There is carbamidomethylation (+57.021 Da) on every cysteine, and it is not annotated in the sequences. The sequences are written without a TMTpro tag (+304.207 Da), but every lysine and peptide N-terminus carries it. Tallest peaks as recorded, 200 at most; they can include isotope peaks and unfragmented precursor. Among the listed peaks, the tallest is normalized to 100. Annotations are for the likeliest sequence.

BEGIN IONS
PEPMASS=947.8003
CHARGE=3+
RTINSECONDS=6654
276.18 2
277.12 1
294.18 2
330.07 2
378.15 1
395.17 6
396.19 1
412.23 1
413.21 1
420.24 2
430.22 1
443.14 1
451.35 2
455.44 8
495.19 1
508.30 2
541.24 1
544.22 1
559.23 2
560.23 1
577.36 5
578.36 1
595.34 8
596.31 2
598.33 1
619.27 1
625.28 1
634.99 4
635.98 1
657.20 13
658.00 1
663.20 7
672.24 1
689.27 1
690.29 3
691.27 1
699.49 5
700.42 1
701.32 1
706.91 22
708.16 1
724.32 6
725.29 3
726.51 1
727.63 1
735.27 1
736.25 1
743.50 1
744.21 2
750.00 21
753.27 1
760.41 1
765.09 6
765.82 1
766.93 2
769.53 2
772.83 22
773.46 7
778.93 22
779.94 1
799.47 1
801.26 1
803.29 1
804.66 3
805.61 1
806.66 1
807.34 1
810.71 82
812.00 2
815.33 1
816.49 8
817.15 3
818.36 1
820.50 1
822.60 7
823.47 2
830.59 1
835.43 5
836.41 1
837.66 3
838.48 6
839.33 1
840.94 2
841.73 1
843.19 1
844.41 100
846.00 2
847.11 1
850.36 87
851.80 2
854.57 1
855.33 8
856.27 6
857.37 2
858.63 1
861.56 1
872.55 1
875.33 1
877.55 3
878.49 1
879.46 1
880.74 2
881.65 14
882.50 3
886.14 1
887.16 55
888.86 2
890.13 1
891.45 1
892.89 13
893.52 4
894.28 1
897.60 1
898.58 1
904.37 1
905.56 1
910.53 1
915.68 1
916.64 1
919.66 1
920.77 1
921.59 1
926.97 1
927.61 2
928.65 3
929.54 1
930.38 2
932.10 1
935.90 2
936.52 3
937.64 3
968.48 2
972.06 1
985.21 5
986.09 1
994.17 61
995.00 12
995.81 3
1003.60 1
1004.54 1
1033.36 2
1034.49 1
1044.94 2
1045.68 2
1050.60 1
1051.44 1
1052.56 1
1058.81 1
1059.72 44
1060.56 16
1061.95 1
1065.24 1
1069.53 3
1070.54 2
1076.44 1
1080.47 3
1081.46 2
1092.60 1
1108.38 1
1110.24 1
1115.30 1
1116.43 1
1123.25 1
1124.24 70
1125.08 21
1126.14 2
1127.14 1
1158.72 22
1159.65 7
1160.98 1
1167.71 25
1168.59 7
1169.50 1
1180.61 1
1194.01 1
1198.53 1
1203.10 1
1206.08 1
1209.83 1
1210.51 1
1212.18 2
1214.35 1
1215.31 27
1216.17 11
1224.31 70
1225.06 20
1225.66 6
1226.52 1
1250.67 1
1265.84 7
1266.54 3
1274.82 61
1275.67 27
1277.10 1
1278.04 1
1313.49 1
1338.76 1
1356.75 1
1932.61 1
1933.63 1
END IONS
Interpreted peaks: 294.18 [y2 +QF] | 395.17 [y3 +T] | 595.34 [y5 +SL] | 724.32 [y6 +E] | 855.33 [y7 +M] | 1069.53 [y9 +TL] | 420.24 [b1 +D] | 455.44 [b3(2+) +GK] | 634.99 [b6(2+) +PFD] | 699.49 [b7(2+) +E] | 765.09 [b8(2+) +M] | 822.60 [b9(2+) +D] | 887.16 [b10(2+) +E] | 994.17 [b12(2+) +TL] | 1059.72 [b13(2+) +M] | 1124.24 [b14(2+) +E] | 1167.71 [b15(2+) +S] | 1224.31 [b16(2+) +L] | 1274.82 [b17(2+) +T] | 1158.72 [b15-H2O(2+)] | 1215.31 [b16-H2O(2+)] | 881.65 [a3] | 396.19 [y3 M+1] | 596.31 [y5 M+1] | 725.29 [y6 M+1] | 856.27 [y7 M+1] | 1070.54 [y9 M+1]
Proposed sequence: DGKPFDEMDETLMESLTQF
Confidence in the match: near certain
PTMs: only the fixed ones
Chemical formula: C112[13C]14H195N23[15N]4O42S2
Error: +1.6 ppm
Explained intensity: 41%
Bonds covered: 13 of 18
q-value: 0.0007
Source protein: Rod cGMP-specific 3',5'-cyclic phosphodiesterase subunit alpha (PDE6A, P16499)
Neutral mass: 2840.379 Da
Cleavage: one end was not made by the enzyme
Order not shown by the fragments: G2-K3, P4-D6, T11-L12, Q18-F19

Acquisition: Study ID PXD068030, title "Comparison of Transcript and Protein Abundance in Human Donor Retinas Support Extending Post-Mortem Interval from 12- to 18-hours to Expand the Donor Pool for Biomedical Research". Source organism: Homo sapiens. Sample conditions: material: retina (macular punch inferior to fovea); mixed in multiplex: post-mortem interval 12 h and 18 h, 7 donors; fraction: high pH fraction 24% acetonitrile. The proteins had been digested by trypsin. Run on Orbitrap Eclipse, fragmented with CID. The fragment scans are low resolution (about ±0.5 m/z).